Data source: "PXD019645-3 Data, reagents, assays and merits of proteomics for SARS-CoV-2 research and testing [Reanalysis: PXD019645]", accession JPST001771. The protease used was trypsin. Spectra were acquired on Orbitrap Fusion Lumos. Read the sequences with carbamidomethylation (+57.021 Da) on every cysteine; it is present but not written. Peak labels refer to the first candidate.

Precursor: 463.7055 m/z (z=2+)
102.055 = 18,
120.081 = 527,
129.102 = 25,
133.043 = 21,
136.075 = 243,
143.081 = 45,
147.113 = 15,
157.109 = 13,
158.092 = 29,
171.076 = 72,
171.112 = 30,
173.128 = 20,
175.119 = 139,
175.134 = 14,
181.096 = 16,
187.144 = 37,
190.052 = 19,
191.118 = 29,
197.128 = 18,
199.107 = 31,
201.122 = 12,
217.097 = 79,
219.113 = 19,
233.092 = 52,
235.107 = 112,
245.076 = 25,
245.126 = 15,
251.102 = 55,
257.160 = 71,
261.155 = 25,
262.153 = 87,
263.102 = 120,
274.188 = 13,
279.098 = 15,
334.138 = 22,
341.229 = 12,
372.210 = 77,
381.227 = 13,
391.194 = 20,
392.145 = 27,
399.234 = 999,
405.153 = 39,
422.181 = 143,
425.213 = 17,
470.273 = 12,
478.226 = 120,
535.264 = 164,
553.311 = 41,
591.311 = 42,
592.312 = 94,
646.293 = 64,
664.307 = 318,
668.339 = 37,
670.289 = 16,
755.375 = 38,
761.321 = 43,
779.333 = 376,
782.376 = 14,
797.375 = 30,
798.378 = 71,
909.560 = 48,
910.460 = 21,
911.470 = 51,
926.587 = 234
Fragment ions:
175.119	y1 +R
262.153	y2 +S
422.181	y3 +C
535.264	y4 +L
664.307	y5 +E
779.333	y6 +D
263.102	b2 +FD
392.145	b3 +E
157.109	y1-H2O
158.092	y1-NH3
245.126	y2-NH3
405.153	y3-NH3
646.293	y5-H2O
761.321	y6-H2O
235.107	a2
245.076	int(DE)
102.055	imm E
120.081	imm F
133.043	imm C(cam)
Suggested sequence: FDELCSR (confident, 99%)
Calculated mass: 925.3964 Da; Bonds covered: 6 of 6; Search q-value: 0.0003; Precursor neutral mass: 925.396 Da